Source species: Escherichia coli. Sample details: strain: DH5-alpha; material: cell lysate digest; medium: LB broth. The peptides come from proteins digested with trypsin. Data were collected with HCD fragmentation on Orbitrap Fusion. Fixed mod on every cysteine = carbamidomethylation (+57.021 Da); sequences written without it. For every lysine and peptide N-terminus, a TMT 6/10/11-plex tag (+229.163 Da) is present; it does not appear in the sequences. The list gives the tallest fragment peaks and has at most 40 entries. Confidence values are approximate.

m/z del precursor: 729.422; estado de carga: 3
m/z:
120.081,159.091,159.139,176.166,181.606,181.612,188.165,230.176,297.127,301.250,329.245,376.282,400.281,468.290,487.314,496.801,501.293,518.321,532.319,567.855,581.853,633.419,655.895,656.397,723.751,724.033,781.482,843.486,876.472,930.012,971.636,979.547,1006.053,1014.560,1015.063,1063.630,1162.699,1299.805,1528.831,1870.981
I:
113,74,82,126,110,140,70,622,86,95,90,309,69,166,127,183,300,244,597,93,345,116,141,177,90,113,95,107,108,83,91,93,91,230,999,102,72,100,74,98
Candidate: VGDLFDKETFAEK (prob. 0.90)
PTMs: only the fixed ones | Formula: C92[13C]12H163N18[15N]3O29 | Explained intensity: 24% | Cleavages seen: 4 of 12 | From protein: Adenylosuccinate synthetase (purA, P0A7D6) | Species: Escherichia coli | Neutral mass: 2185.244 Da
Explained peaks:
376.282	y1
501.293	b3
656.397	y7 2+ isotope
655.895	y7 2+
487.314	y2-H2O
120.081	immonium F
876.472	b6
843.486	y10 2+
301.250	a1
723.751	precursor-NH3 3+
329.245	b1